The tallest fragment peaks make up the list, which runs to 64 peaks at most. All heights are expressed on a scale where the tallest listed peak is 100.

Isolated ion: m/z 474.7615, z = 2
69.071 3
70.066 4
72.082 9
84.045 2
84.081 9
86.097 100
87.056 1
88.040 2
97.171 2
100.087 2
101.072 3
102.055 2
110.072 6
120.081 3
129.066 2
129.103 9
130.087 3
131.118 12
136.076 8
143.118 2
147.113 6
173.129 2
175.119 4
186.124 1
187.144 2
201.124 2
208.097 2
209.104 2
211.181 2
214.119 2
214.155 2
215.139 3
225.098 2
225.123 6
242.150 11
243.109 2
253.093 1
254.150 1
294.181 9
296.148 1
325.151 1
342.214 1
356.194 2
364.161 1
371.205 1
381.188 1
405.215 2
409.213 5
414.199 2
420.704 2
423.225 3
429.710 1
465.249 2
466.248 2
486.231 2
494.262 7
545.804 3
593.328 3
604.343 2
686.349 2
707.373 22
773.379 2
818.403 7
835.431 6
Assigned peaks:
ion	m/z
immonium V	72.082
immonium E-H2O	84.045
immonium K-NH3	84.081
immonium L/I	86.097
immonium N	87.056
immonium Q	101.072
immonium E	102.055
immonium F	120.081
y1-H2O	129.103
y1-NH3	130.087
y1	147.113
internal NV-CO	186.124
internal NV	214.119
a2	214.155
b2-NH3	225.123
b2	242.150
internal QN	243.109
y2	294.181
b3	356.194
y3-H2O	405.215
y7-H2O^2	409.213
internal NVAE	414.199
y3	423.225
prec-NH3^2	466.248
y4	494.262
y5	593.328
y6	707.373
y7-NH3	818.403
y7	835.431
Sequence: IQNVAEFK
Confidence: secure, 99%
Other possibilities: none close
Molecular formula: C43H69N11O13
Calculated mass: 947.5076 Da
Precursor mass error: +0.9 ppm
Matched intensity: 73%
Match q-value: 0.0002
Observed mass: 947.508 Da

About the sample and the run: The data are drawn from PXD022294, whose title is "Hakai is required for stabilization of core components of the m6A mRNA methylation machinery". Species sampled: Drosophila melanogaster. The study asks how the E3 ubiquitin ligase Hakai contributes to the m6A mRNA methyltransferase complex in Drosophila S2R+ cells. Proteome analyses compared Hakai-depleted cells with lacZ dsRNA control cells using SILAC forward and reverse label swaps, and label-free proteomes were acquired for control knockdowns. Recorded for this sample: strain: S2R+; material: cells; genotype: control knockdown (lacZ dsRNA). The peptides come from proteins digested with trypsin. Fragmentation was carried out by HCD, with Q Exactive Plus as the instrument.